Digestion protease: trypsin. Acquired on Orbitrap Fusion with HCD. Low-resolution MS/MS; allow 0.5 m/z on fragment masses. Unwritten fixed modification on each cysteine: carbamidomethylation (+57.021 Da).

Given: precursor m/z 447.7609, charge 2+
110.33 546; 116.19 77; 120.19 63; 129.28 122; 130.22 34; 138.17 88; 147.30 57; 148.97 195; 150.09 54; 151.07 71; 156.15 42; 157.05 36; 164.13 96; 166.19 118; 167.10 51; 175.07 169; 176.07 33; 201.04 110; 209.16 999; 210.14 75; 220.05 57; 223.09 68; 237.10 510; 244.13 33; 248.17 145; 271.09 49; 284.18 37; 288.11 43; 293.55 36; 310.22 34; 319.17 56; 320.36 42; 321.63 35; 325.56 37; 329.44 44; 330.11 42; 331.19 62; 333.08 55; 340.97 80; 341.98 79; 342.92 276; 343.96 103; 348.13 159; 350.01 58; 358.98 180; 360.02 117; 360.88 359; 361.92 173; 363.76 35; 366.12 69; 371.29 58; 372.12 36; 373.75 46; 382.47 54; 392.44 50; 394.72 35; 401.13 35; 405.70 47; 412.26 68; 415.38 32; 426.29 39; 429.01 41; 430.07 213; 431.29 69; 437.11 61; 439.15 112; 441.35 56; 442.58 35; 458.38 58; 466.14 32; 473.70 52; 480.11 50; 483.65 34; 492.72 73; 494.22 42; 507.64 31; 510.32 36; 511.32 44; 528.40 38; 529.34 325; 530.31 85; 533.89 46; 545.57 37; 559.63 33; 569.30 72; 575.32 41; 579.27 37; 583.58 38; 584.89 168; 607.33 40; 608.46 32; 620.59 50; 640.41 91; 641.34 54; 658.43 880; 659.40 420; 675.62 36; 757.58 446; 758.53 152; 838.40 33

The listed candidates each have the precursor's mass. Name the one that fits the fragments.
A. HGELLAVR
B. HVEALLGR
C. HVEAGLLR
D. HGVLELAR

C, i.e. HVEAGLLR. Matching the b and y ions to the spectrum gives 5 for A, 10 for B, 14 for C and 5 for D.

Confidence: high, 99%
What each peak is: 209.16 is a2, 658.43 is y6, 237.10 is b2, 757.58 is y7, 659.40 is y6 M+1, 360.88 is b7²⁺, 529.34 is y5, 175.07 is y1, 348.13 is b3-H2O, 758.53 is y7 M+1, 640.41 is y6-H2O, 530.31 is y5 M+1, 366.12 is b3, 437.11 is b4, 458.38 is y4, 288.11 is y2, 494.22 is b5, 607.33 is b6